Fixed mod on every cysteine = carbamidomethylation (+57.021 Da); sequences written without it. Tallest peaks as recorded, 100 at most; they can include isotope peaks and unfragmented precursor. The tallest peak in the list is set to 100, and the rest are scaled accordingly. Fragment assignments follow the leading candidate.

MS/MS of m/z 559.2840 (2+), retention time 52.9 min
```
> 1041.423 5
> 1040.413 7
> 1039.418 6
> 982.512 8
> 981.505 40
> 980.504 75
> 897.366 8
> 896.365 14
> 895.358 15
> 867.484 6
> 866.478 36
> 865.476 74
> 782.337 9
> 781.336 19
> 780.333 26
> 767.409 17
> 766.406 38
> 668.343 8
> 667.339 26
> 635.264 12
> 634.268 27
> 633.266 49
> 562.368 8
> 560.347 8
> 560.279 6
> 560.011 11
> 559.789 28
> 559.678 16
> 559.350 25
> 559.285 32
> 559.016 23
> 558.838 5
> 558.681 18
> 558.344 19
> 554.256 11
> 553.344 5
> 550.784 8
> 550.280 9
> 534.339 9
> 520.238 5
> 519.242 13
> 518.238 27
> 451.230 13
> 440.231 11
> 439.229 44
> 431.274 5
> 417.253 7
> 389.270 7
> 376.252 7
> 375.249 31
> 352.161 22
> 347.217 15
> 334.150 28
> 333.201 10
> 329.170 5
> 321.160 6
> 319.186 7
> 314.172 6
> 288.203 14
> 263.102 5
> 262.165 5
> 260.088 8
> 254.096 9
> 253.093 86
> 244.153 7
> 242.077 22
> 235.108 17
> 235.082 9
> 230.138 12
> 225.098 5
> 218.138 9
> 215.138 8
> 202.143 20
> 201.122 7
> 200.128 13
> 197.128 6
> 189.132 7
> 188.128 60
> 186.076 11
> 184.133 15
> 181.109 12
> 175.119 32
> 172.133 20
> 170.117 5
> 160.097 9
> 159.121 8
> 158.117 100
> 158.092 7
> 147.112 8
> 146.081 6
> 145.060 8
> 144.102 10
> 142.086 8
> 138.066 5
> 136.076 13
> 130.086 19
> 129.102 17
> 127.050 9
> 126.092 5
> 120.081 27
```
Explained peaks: y1 +R at 175.12, y3 +TY at 439.23, y4 +D at 554.26, y5 +I at 667.34, y6 +V at 766.41, y7 +V at 865.48, y8 +D at 980.50, b2 +HD at 253.09, b3 +V at 352.16, b4 +V at 451.23, y1-NH3 at 158.09, b2-H2O at 235.08, b3-H2O at 334.15, a2 at 225.10, parent-H2O++ at 550.28, parent++ at 559.29, DVV internal at 314.17, immonium Y at 136.08, b2 iso1 at 254.10, y3 iso1 at 440.23, parent-H2O++ iso1 at 550.78, parent++ iso1 at 559.79, y5 iso1 at 668.34, y6 iso1 at 767.41, y7 iso1 at 866.48, y7 iso2 at 867.48, y8 iso1 at 981.51, y8 iso2 at 982.51
Interpretation: HDVVIDTYR
P(correct): 0.99
Lower-ranked matches: -
Mods: none | Chemical formula: C49H76N14O16 | Monoisotopic mass: 1116.5564 Da | Precursor error: -2.6 ppm | Explained intensity: 41% | Bonds covered: 7 of 8 | Source protein: Spermatogenesis-defective protein 39 homolog (VIPAS39, Q9H9C1) | Protein positions: 447-455 | Observed mass: 1116.553 Da | Order not fixed by the main ion series: T7-Y8

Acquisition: Source organism: Homo sapiens. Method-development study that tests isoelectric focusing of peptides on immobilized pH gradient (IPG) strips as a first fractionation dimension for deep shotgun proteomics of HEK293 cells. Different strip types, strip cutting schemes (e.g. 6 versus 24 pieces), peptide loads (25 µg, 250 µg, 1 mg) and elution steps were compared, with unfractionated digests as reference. Conditions of this sample: run type: fraction series; strain: HEK293; material: cells; dose: 250 µg peptide; fraction: 03. Fragmentation = HCD.